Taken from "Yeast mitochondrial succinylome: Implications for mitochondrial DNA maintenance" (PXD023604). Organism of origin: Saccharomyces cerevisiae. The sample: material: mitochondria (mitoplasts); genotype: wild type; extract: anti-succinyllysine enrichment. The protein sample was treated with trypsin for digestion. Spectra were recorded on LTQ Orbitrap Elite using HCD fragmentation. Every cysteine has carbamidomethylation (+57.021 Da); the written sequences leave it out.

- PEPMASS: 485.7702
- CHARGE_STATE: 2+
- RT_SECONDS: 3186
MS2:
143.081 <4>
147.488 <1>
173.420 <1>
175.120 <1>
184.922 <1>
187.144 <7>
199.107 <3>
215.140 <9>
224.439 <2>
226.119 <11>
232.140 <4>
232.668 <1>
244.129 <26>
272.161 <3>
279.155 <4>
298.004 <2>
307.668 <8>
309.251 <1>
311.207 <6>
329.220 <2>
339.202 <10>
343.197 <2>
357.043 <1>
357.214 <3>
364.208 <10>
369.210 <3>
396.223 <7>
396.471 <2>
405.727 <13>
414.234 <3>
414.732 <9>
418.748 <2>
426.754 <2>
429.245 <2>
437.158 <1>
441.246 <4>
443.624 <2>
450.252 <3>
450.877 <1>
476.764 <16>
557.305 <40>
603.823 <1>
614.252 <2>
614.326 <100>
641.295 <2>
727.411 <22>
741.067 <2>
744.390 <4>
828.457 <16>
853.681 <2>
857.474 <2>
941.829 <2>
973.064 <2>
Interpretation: AATLGPK(succ)GR
Confidence: highly likely
Formula: C41H71N13O14 | Monoisotopic mass: 969.5243 Da | Mass error: +1.5 ppm | Share of listed intensity explained: 87% | Source protein: Heat shock protein 60, mitochondrial (HSP60, P19882)
Peak labels:
- 614.326: y5
- 557.305: y4
- 244.129: b3
- 727.411: y6
- 476.764: parent-H2O++
- 828.457: y7
- 405.727: y7-H2O++
- 226.119: b3-H2O
- 339.202: b4-H2O
- 364.208: y6++
- 414.732: y7++
- 215.140: internal TL
- 307.668: y5++
- 396.223: b5-H2O
- 187.144: internal TL-CO
- 279.155: y4++
- 143.081: b2
- 232.140: y2
- 441.246: y8-H2O++
- 357.214: b4
- 414.234: b5
- 272.161: internal TLG
- 450.252: y8++
- 369.210: internal TLGP
- 343.197: internal ATLG
- 329.220: a4
- 175.120: y1